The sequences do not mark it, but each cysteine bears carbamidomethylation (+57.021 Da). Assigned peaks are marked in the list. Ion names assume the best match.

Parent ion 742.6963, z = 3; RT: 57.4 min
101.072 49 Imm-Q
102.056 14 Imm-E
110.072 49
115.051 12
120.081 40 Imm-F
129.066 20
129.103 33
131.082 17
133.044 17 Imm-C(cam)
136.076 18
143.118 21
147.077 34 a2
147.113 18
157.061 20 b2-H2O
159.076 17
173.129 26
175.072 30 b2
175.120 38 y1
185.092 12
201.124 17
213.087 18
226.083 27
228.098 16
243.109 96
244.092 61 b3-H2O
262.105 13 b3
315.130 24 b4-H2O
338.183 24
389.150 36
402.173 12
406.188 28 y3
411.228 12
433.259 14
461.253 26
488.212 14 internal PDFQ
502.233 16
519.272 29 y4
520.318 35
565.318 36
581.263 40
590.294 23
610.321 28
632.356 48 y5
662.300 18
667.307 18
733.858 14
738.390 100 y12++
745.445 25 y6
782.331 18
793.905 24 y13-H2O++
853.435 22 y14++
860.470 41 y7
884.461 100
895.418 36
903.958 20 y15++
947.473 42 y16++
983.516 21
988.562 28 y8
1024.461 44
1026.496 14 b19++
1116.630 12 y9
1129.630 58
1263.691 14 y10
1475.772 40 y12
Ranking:
1. SSSASTTEPDFQKDILIACR (0.99)
Molecular formula: C93H152N26O35S
Backbone bonds with an ion: 15 of 19
Residues the ladder does not order: T7-E8, P9-D10, A18-C19

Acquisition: The sample was prepared from Homo sapiens. Recorded for this sample: material: liver tissue; method: LC-MS/MS, Q Exactive HF. The peptide ions were fragmented by HCD.